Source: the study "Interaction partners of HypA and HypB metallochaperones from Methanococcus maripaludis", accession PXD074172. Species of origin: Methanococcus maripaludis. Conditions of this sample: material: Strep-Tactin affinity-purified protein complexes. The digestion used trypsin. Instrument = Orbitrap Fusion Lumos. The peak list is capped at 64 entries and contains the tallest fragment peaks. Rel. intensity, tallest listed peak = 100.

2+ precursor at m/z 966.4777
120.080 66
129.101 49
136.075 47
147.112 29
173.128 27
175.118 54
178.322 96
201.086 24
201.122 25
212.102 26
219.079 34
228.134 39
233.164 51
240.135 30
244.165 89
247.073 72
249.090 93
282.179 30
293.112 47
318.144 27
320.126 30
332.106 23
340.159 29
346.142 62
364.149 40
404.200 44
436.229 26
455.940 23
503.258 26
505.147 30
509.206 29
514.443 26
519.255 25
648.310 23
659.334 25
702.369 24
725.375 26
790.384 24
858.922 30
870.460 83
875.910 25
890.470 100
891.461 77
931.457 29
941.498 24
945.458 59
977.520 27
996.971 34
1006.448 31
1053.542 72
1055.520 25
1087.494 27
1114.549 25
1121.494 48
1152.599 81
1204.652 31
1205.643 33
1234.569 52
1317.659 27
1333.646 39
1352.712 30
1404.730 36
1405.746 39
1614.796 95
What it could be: {"DMVYASIVYPNQVSAFK": "confident, 99%"}
Modified residues: none | Formula: C89H134N20O26S | Monoisotopic mass: 1930.9499 Da | Mass error: -4.7 ppm | Explained intensity: 29% | Measured neutral mass: 1930.941 Da
Marked peaks: 147.11 = y1, 890.47 = y8, 1053.54 = y9, 1152.60 = y10, 1352.71 = y12, 247.07 = b2, 346.14 = b3, 509.21 = b4, 129.10 = y1-18, 1405.75 = y13-18, 219.08 = a2, 318.14 = a3, 340.16 = internal-PNQ, 120.08 = imm. F, 136.08 = imm. Y